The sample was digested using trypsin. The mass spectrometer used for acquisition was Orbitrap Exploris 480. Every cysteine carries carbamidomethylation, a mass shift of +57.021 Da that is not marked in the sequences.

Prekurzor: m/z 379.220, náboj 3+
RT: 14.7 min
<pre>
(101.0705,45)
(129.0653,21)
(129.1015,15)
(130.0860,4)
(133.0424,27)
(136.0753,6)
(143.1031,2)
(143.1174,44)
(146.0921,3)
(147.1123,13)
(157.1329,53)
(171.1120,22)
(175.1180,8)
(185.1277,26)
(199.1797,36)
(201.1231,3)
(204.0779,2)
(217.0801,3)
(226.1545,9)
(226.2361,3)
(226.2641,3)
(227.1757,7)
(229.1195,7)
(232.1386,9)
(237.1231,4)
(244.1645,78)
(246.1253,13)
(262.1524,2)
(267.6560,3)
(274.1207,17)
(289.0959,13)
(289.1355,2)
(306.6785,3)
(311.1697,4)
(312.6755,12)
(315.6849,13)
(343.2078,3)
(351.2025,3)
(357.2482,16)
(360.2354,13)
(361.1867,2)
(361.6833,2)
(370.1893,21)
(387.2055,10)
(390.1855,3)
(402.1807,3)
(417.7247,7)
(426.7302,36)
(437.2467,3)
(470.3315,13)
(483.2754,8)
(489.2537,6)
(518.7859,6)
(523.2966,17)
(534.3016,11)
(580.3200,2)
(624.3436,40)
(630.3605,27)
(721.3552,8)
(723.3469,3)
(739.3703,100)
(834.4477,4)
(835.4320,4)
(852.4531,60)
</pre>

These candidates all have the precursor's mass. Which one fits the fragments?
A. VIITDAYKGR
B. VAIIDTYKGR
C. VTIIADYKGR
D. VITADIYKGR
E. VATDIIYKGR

Option B, VAIIDTYKGR.

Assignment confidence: 0.99
Labelled peaks: 136.08 imm Y, 143.12 a_2+, 157.13 AI-CO internal, 171.11 b_2+, 175.12 y_1+, 185.13 AI internal, 199.18 II-CO internal, 201.12 ID-CO internal, 217.08 DT internal, 227.18 II internal, 229.12 ID internal, 232.14 y_2+, 262.15 y_4++, 312.68 y_5++, 343.21 y_3-NH3+, 360.24 y_3+, 361.19 y_6-H2O++, 370.19 y_6++, 417.72 y_7-H2O++, 426.73 y_7++, 483.28 y_8++, 518.79 y_9++, 523.30 y_4+, 624.34 y_5+, 721.36 y_6-H2O+, 739.37 y_6+, 834.45 y_7-H2O+, 835.43 y_7-NH3+, 852.45 y_7+
Likely co-fragmented peptide: GACLLPK (2+, m/z 379.71): 129.07 b_2+, 147.11 y_1+, 244.16 y_2+, 289.10 b_3+, 357.25 y_3+, 402.18 b_4+, 470.33 y_4+, 630.36 y_5+